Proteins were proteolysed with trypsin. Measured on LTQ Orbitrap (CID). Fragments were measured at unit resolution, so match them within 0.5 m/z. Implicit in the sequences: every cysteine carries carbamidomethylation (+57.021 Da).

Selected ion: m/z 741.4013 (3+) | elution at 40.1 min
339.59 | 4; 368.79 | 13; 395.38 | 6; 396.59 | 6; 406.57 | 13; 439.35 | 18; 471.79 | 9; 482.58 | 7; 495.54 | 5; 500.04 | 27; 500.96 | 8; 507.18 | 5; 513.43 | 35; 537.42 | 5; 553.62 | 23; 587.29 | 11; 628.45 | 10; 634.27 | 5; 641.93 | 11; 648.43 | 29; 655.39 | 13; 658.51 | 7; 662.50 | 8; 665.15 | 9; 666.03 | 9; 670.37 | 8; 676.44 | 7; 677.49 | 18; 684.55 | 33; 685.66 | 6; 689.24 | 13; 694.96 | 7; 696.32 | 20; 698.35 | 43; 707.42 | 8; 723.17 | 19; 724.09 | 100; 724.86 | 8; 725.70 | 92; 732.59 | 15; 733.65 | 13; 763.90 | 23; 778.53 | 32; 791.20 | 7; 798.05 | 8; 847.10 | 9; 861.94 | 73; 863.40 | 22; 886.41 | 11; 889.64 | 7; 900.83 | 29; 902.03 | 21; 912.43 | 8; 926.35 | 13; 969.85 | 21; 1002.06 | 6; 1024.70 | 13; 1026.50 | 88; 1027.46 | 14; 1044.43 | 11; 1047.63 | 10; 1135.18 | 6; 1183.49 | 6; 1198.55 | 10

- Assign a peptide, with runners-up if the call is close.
  AVLSEPVLTETHGFIDAPIGR
Reliability: 0.99
Also possible: nothing close

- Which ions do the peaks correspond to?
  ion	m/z
y11³⁺	395.38
b5	500.04
b5 isotope	500.96
y5	513.43
y6	628.45
y19³⁺	684.55
b7	696.32
y13-H2O²⁺	698.35
y13²⁺	707.42
b14-H2O²⁺	732.59
y14²⁺	763.90
b15²⁺	798.05
y16²⁺	861.94
y17²⁺	926.35
y18²⁺	969.85
b20²⁺	1024.70
y19²⁺	1026.50
y11	1183.49

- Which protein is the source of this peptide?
  Pseudouridine synthase (C8U37_10181, A0A2T5IR14), residues 168 to 188.

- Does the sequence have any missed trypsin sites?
  No missed sites.